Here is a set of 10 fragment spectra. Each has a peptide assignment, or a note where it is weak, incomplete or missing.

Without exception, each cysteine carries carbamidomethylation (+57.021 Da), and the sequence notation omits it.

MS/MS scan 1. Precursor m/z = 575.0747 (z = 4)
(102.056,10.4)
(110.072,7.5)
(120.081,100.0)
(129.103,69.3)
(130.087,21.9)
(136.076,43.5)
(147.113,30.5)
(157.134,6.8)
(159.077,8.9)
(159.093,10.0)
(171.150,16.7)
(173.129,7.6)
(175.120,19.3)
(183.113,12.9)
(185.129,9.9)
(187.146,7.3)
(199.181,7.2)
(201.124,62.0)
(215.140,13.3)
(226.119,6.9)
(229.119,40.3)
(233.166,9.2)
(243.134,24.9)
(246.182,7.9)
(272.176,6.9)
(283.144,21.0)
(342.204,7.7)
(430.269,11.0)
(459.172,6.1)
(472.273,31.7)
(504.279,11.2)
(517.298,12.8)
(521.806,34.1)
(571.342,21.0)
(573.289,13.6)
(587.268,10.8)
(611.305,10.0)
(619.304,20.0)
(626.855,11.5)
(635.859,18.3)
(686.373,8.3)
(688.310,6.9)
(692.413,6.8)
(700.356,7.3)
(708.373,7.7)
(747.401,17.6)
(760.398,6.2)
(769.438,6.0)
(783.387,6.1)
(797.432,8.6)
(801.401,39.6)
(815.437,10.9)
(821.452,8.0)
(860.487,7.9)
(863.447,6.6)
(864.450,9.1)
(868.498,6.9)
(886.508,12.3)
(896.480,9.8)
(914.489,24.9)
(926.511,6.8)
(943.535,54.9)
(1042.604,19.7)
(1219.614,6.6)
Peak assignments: 147.113 y1 | 246.182 y2 | 430.269 y4 | 886.508 y9 | 943.535 y10 | 472.273 y10++ | 1042.604 y11 | 521.806 y11++ | 571.342 y12++ | 635.859 y13++ | 215.140 b2 | 573.289 b5 | 686.373 b6 | 801.401 b7 | 914.489 b8 | 129.103 y1-H2O | 130.087 y1-NH3 | 868.498 y9-H2O | 926.511 y10-NH3 | 626.855 y13-H2O++ | 783.387 b7-H2O | 896.480 b8-H2O | 187.146 a2 | 342.204 int(IDI) | 459.172 int(DDID) | 102.056 E immonium
Candidate: LTKDDIDIIEVVGGGSRVPSVK
Confidence in the match: 99%
Mods: none | Error: +2.6 ppm | Cleavages seen: 13 of 21

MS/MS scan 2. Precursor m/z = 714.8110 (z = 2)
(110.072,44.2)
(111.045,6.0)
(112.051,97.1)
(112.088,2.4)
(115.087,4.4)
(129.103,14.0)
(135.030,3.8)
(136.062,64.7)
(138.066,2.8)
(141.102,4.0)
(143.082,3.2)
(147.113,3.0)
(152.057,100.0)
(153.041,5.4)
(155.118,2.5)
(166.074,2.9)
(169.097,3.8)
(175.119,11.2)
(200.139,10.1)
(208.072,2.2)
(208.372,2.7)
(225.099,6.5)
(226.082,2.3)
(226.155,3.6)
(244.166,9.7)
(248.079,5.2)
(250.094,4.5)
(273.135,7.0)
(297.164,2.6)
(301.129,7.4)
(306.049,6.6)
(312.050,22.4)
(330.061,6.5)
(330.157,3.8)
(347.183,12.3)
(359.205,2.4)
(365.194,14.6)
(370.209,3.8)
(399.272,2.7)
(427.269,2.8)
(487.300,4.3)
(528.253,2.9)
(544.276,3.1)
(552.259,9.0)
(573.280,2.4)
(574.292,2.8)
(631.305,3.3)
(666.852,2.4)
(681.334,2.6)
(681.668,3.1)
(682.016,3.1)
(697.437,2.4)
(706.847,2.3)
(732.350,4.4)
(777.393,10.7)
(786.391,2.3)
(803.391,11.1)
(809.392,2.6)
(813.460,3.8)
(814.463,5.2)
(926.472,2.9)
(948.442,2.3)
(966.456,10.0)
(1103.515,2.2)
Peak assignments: 147.113 y1 | 244.166 y2 | 365.194 b3 | 528.253 b4 | 129.103 y1-H2O | 226.155 y2-H2O | 370.209 y4-H3PO4 | 544.276 y6-H3PO4 | 631.305 y7-H3PO4 | 732.350 y8-H3PO4 | 803.391 y9-H3PO4 | 966.456 y10-H3PO4 | 1103.515 y11-H3PO4 | 552.259 y11-H3PO4++ | 347.183 b3-H2O | 200.139 a2 | 110.072 H immonium
Candidate: NIHYATSSSGS(ph)PK
Confidence in the match: 75%
Not ruled out: NIHYATSSS(ph)GSPK - 10%; NIHYATSS(ph)SGSPK - 5%
The fragments leave the site open.

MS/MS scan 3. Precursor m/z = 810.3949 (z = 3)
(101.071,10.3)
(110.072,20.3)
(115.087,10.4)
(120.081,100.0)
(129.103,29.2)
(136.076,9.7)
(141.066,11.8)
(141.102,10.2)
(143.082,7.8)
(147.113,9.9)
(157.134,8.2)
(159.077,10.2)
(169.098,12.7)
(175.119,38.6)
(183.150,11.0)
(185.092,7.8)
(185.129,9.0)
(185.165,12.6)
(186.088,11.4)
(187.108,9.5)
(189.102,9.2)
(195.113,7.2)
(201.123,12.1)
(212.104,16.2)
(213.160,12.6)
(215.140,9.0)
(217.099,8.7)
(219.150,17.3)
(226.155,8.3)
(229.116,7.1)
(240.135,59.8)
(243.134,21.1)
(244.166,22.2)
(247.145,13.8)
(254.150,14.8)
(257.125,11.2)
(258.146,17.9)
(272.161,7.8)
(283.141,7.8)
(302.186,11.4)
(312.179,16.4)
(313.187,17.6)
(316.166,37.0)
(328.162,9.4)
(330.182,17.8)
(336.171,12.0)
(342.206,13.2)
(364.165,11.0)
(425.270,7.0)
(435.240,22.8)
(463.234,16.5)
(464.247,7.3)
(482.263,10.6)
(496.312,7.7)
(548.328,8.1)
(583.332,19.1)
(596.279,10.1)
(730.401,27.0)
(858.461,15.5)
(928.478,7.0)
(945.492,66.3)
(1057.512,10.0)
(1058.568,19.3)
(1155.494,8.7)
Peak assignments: 147.113 y1 | 244.166 y2 | 596.279 y5 | 1155.494 y10 | 159.077 b2 | 258.146 b3 | 129.103 y1-H2O | 226.155 y2-H2O | 313.187 y3-H3PO4 | 1057.512 y10-H3PO4 | 141.066 b2-H2O | 240.135 b3-H2O | 482.263 b5-H2O | 254.150 int(LGT-H2O) | 272.161 int(LGT) | 342.206 int(VLE) | 101.071 Q immonium | 120.081 F immonium
Candidate: GTVLEVLGTAFSVGCQVDGKS(ph)PK
Confidence in the match: 90%
Mods: phosphorylation on S21 | Error: -3.3 ppm | Cleavages seen: 6 of 22

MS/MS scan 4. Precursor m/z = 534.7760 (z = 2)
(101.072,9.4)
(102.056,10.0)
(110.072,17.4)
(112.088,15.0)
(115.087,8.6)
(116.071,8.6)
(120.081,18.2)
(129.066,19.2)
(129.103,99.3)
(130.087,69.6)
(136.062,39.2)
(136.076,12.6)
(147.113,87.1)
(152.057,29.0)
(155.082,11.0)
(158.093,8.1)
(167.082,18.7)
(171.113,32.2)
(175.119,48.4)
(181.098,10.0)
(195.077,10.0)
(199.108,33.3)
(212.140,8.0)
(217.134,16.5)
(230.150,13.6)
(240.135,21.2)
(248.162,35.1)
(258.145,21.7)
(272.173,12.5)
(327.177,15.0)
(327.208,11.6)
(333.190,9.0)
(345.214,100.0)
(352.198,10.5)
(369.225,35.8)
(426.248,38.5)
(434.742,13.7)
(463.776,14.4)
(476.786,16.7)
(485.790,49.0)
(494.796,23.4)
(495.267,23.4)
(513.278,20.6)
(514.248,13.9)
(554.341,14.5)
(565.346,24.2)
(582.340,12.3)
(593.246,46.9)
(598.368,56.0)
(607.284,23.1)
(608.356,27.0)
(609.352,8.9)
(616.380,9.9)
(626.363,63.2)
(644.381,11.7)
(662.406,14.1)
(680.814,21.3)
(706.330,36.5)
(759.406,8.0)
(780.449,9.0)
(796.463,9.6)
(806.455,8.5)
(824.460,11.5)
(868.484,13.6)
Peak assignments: 147.113 y1 | 248.162 y2 | 345.214 y3 | 129.103 y1-H2O | 130.087 y1-NH3 | 230.150 y2-H2O | 327.208 y3-H2O | 327.177 b3-H3PO4 | 426.248 b4-H3PO4 | 513.278 b5-H3PO4 | 593.246 b5-H2O | 626.363 b6-H3PO4 | 706.330 b6-H2O | 824.460 b8-H3PO4 | 485.790 precursor-H3PO4++ | 112.088 R-NH3 immonium
Candidate: RTS(ph)VSLPTK
Confidence in the match: 60%
Not ruled out: RT(ph)SVSLPTK - 35%
The fragments leave the site open.

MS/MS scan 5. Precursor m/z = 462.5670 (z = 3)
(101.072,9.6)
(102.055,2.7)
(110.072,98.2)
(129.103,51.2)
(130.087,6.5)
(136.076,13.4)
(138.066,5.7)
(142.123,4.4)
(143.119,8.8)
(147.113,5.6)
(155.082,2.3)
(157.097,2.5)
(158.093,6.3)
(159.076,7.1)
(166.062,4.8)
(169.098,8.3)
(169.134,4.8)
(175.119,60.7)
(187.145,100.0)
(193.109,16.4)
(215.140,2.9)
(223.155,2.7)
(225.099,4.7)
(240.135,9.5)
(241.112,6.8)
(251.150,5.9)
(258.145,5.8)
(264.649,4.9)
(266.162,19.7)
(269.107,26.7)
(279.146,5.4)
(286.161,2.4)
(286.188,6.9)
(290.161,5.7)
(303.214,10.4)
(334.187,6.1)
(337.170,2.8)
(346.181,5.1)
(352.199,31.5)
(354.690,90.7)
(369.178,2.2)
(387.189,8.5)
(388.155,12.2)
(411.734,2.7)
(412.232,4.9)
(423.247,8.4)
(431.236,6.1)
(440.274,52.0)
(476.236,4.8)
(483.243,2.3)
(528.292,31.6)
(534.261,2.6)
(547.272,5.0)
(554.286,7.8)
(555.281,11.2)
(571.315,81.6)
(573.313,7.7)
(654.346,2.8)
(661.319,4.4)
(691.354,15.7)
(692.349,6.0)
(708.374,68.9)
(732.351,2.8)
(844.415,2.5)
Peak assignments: 147.113 y1 | 476.236 y4 | 547.272 y5 | 661.319 y6 | 732.351 y7 | 258.145 b2 | 387.189 b3 | 555.281 b5 | 654.346 b6 | 129.103 y1-H2O | 130.087 y1-NH3 | 240.135 b2-H2O | 369.178 b3-H2O | 102.055 E immonium
Candidate: KEEPAVANAAEEK
Confidence in the match: 90%
Mods: none | Error: -3.1 ppm | Cleavages seen: 8 of 12

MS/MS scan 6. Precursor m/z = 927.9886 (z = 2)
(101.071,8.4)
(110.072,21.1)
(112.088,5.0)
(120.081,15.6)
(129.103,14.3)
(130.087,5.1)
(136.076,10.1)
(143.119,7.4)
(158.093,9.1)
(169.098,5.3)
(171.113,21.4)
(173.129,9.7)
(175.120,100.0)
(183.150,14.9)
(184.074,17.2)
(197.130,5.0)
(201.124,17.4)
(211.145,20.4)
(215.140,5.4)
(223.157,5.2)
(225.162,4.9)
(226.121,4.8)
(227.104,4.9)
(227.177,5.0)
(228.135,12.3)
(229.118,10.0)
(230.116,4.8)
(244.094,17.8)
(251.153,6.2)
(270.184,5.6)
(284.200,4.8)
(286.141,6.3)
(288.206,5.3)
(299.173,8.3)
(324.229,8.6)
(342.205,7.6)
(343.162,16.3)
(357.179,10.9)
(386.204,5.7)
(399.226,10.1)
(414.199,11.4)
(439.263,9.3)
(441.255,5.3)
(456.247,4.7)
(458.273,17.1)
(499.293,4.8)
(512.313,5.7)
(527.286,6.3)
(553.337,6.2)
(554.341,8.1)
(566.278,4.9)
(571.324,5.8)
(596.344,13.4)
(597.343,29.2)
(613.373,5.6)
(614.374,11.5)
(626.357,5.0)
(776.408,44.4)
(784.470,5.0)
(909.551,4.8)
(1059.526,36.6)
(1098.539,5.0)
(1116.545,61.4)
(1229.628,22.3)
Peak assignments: 175.120 y1 | 458.273 y4 | 776.408 y7 | 1059.526 y10 | 1116.545 y11 | 1229.628 y12 | 171.113 b2 | 270.184 b3 | 626.357 b6 | 158.093 y1-NH3 | 1098.539 y11-H2O | 143.119 a2 | 169.098 int(PA) | 201.124 int(DL-CO) | 226.121 int(GPA) | 227.177 int(LL) | 228.135 int(VQ) | 229.118 int(DL) | 244.094 int(QD) | 284.200 int(LLG) | 299.173 int(AVQ) | 342.205 int(DLL) | 343.162 int(VQD) | 357.179 int(QDL) | 399.226 int(DLLG) | 414.199 int(AVQD) | 456.247 int(VQDL) | 101.071 Q immonium | 112.088 R-NH3 immonium | 120.081 F immonium
Candidate: VAVQDLLGPADGFNPSVR
Confidence in the match: 90%
Mods: none | Error: -0.5 ppm | Cleavages seen: 8 of 17

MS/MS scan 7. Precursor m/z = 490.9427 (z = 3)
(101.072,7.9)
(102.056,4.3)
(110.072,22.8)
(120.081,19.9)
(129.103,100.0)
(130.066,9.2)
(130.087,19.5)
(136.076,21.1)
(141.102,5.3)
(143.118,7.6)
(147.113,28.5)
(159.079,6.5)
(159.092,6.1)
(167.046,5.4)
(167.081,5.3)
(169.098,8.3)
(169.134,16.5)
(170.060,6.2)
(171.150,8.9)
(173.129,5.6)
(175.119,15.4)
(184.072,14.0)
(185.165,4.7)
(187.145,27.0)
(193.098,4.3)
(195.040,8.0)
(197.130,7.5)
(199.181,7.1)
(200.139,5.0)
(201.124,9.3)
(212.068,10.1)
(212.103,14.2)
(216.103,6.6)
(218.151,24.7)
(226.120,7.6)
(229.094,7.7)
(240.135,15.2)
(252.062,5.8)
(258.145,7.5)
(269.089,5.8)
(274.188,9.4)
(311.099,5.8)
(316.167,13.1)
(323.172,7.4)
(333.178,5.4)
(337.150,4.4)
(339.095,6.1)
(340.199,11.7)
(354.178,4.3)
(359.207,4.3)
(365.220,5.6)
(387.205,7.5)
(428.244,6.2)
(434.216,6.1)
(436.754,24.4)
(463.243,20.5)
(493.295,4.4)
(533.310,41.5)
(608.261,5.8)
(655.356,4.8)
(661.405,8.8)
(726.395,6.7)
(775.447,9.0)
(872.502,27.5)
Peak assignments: 147.113 y1 | 218.151 y2 | 365.220 y3 | 533.310 y5 | 661.405 y6 | 775.447 y7 | 872.502 y8 | 436.754 y8++ | 493.295 y9++ | 229.094 b2 | 129.103 y1-H2O | 130.087 y1-NH3 | 200.139 y2-H2O | 201.124 y2-NH3 | 428.244 y8-NH3++ | 212.068 b2-NH3 | 269.089 b3-NH3 | 240.135 int(GSL-H2O) | 258.145 int(GSL) | 316.167 int(PAF) | 340.199 int(PNK) | 387.205 int(PAFA) | 655.356 int(PNKPAF) | 120.081 F immonium
Candidate: NNGSLLPNKPAFAK
Confidence in the match: 99%
Mods: none | Error: +4.9 ppm | Cleavages seen: 9 of 13

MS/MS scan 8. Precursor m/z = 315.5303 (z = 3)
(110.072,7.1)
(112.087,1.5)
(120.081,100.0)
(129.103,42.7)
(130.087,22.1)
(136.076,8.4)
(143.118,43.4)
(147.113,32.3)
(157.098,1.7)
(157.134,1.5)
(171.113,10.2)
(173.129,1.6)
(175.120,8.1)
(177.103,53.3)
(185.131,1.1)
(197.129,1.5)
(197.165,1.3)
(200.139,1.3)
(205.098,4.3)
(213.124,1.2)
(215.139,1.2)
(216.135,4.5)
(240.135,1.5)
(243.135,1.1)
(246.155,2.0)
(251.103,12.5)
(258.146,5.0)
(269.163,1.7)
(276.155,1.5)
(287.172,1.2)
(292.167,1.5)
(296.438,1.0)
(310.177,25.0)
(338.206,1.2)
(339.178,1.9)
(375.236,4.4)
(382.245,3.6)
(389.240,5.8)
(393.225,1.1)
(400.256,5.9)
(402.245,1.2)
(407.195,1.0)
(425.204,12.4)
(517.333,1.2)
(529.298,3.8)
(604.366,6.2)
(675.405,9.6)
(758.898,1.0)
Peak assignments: 147.113 y1 | 276.155 y2 | 389.240 y3 | 517.333 y4 | 604.366 y5 | 675.405 y6 | 338.206 y6++ | 157.098 b2 | 130.087 y1-NH3 | 258.146 y2-H2O | 129.103 a2 | 269.163 int(ASK-H2O) | 287.172 int(ASK) | 400.256 int(LASK)
Candidate: VGLASKIEK
Confidence in the match: 99%
Mods: none | Error: -1.2 ppm | Cleavages seen: 7 of 8

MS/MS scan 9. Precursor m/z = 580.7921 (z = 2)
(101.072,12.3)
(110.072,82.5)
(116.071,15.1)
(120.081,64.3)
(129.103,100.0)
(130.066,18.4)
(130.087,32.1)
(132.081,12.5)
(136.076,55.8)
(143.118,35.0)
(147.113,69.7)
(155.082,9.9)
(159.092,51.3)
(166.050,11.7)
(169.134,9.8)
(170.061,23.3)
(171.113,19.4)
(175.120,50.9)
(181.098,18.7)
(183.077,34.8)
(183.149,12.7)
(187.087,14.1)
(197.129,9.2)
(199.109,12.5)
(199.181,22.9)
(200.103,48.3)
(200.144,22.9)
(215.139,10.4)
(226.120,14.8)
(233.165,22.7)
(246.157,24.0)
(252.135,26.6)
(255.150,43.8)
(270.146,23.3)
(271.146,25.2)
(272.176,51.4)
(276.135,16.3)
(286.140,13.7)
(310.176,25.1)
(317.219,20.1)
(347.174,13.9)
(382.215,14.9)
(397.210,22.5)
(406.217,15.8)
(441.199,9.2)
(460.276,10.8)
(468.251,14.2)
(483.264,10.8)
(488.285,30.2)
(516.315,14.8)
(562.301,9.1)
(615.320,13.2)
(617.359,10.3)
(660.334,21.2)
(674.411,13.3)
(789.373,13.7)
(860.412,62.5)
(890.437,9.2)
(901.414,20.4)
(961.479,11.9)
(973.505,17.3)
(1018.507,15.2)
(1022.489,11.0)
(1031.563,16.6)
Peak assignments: 147.113 y1 | 310.176 y2 | 397.210 y3 | 468.251 y4 | 615.320 y5 | 890.437 y7 | 961.479 y8 | 200.103 b2 | 129.103 y1-H2O | 130.087 y1-NH3 | 183.077 b2-NH3 | 347.174 int(QAF) | 101.072 Q immonium | 120.081 F immonium | 136.076 Y immonium
Candidate: AQAFQFASYK
Confidence in the match: 99%
Mods: none | Error: +3.0 ppm | Cleavages seen: 7 of 9

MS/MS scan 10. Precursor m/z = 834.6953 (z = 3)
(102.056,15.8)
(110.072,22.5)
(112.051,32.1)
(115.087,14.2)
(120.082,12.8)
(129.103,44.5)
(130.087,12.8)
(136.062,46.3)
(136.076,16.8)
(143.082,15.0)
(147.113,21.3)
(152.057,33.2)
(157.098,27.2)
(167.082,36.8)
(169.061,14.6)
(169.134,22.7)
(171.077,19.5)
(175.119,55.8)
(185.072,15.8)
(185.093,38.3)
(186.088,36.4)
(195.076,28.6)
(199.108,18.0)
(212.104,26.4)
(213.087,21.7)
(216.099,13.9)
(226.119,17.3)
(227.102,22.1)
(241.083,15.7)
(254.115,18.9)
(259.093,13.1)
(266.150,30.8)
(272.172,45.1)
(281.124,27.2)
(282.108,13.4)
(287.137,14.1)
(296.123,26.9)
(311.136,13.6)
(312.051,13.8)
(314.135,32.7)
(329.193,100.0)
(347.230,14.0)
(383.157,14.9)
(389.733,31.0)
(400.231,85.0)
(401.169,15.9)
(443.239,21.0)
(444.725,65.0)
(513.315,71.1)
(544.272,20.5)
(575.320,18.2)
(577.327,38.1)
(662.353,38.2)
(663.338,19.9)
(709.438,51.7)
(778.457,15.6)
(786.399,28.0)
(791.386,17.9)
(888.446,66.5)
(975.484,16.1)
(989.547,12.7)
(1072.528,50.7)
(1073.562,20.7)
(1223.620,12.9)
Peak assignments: 175.119 y1 | 272.172 y2 | 575.320 y5 | 662.353 y6 | 791.386 y7 | 888.446 y8 | 444.725 y8++ | 975.484 y9 | 1072.528 y10 | 186.088 b2 | 287.137 b3 | 169.061 b2-NH3 | 296.123 int(SPE-H2O) | 314.135 int(SPE) | 401.169 int(SPES) | 102.056 E immonium
Candidate: ANTSLDMASSTSPS(ph)PSPESTTTPR
Confidence in the match: 35%
Not ruled out: ANTSLDMASSTS(ph)PSPSPESTTTPR - 25%; ANTS(ph)LDMASSTSPSPSPESTTTPR - 5%; ANTSLDMASST(ph)SPSPSPESTTTPR - 5%
The fragments leave the site open.

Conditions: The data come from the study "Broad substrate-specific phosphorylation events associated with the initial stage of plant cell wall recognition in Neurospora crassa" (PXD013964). The sample was sourced from Neurospora crassa. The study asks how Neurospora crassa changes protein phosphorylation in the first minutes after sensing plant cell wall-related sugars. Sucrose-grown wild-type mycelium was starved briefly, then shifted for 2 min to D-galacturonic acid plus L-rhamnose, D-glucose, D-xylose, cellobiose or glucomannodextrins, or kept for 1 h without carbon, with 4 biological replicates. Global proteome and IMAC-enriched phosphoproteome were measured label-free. Cleaved with trypsin. The measurements were made on Q Exactive.